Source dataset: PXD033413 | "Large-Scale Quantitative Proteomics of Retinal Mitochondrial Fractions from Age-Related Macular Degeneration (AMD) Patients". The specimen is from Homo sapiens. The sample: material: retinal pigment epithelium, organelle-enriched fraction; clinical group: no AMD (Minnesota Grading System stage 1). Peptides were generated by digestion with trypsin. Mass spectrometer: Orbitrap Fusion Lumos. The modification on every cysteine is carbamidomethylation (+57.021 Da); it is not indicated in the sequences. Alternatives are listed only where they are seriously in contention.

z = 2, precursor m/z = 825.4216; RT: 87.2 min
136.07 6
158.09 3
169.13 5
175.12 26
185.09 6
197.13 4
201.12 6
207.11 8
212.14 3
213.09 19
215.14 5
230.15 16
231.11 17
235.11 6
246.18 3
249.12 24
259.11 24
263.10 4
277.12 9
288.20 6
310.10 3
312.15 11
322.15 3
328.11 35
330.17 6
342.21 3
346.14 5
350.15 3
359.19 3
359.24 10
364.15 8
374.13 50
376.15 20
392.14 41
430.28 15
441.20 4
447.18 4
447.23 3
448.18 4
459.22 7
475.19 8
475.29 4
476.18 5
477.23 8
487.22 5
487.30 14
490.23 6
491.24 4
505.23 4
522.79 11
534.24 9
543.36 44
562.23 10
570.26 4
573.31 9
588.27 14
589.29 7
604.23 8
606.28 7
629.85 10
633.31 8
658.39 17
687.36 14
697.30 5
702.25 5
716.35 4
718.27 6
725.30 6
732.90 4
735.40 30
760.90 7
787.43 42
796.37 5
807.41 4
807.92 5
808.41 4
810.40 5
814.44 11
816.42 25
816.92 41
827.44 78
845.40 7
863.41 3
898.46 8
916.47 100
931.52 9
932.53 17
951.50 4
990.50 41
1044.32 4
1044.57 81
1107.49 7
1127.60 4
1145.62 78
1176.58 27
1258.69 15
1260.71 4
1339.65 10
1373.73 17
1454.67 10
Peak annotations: 158.09 [y(1)-NH3] | 175.12 [y(1)] | 197.13 [LT-H2O internal] | 212.14 [TK-H2O internal] | 215.14 [LT internal] | 230.15 [TK internal] | 235.11 [FD-CO internal] | 249.12 [a(2)] | 259.11 [b(2)-H2O] | 263.10 [FD internal] | 277.12 [b(2)] | 288.20 [y(2)] | 312.15 [DLT-H2O internal] | 330.17 [DLT internal] | 342.21 [y(3)-NH3] | 359.19 [TKE internal] | 359.24 [y(3)] | 364.15 [a(3)] | 374.13 [b(3)-H2O] | 392.14 [b(3)] | 430.28 [y(4)] | 477.23 [a(4)] | 487.22 [b(4)-H2O] | 505.23 [b(4)] | 522.79 [y(9)++] | 543.36 [y(5)] | 573.31 [y(10)++] | 588.27 [b(5)-H2O] | 606.28 [b(5)] | 629.85 [y(11)++] | 658.39 [y(6)] | 687.36 [y(12)++] | 716.35 [b(6)-H2O] | 760.90 [y(13)++] | 787.43 [y(7)] | 816.42 [prec-H2O++] | 816.92 [prec-NH3++] | 845.40 [b(7)-H2O] | 863.41 [b(7)] | 898.46 [y(8)-H2O] | 916.47 [y(8)] | 1044.57 [y(9)] | 1107.49 [b(9)] | 1127.60 [y(10)-H2O] | 1145.62 [y(10)] | 1258.69 [y(11)] | 1373.73 [y(12)]
Match: EFDLTKEEDLAALR (prob. 0.99)
Formula: C72H116N18O26 | Precursor mass error: -1.3 ppm | Matched intensity: 61% | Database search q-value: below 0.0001 | Source protein: Dynamin-like GTPase OPA1, mitochondrial (OPA1, O60313) | Protein positions: 347-360 | Species: Homo sapiens | Neutral mass: 1648.829 Da | Order not shown by the fragments: none